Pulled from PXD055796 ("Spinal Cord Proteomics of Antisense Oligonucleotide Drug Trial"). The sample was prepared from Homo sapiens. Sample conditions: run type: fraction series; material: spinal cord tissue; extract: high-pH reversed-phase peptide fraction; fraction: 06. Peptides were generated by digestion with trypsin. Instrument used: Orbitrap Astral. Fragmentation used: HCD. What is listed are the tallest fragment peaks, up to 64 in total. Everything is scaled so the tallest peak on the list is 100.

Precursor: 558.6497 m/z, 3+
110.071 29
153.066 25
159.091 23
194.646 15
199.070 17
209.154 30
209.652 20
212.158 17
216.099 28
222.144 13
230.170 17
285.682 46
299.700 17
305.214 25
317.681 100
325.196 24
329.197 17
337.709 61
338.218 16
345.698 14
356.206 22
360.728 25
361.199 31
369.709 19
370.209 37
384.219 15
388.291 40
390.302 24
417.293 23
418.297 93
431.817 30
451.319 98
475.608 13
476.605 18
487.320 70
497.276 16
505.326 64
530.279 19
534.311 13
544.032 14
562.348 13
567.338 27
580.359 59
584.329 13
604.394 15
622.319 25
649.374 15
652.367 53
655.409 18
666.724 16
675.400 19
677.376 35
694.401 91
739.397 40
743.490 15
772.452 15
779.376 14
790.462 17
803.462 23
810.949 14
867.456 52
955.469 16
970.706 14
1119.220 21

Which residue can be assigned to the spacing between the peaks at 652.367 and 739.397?
Gap: 87.030 | Match: serine (S) | Residue mass: 87.032

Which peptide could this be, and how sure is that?
(tmtpro)-LSM(ox)SQLNEK(tmtpro)
Reliability: firm

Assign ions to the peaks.
451.32 y1; 418.30 b1; 694.40 y3; 487.32 b2-H2O; 505.33 b2; 580.36 y2; 652.37 b3; 867.46 b5; 739.40 b4; 677.38 y3-NH3; 305.21 tag ion; 390.30 a1; 803.46 b5-CH4SO; 675.40 b4-CH4SO; 790.46 y4-NH3; 562.35 y2-H2O

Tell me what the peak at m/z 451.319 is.
The peak at m/z 451.319 is assigned to y1, which represents the last residue (K), charge 1+.

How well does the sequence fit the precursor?
Taking 558.6511 as the calculated m/z, the error equals -2.5 ppm.